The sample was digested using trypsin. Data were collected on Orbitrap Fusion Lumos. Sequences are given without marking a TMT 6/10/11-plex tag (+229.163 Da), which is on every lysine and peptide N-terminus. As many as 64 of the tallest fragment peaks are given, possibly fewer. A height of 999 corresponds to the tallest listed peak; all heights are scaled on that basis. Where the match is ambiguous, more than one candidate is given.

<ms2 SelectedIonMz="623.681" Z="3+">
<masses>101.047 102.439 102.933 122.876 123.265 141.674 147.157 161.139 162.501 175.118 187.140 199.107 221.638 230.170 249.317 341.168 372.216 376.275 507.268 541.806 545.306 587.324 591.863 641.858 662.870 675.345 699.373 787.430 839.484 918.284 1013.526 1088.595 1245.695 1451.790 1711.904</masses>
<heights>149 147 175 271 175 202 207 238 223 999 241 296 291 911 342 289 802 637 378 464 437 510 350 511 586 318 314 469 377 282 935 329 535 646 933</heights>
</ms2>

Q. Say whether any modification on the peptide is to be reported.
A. Modifications to report: none.

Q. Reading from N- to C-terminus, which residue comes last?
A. R = arginine.

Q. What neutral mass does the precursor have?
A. Computed: 1868.021 Da. Method: (m/z − 1.00728) × 3.

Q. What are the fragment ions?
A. 175.118 y1 +R; 545.306 y4 +QLE; 787.430 y6 +LE; 1013.526 y8 +PE; 507.268 y8++; 641.858 y10++ +RL; 699.373 y11++ +D; 587.324 b3 +IED; 372.216 b4++ +R; 541.806 b7++ +LPE; 662.870 b9++ +LE; 839.484 b5-NH3; 230.170 cleaved tag

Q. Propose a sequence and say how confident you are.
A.
- IEDRLPELEQLER, probability 99%

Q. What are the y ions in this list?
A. y1, y4, y6, y8, y10 and y11.

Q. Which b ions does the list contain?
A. b3, b4, b7 and b9.

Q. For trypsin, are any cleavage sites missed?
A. 1, located after R4.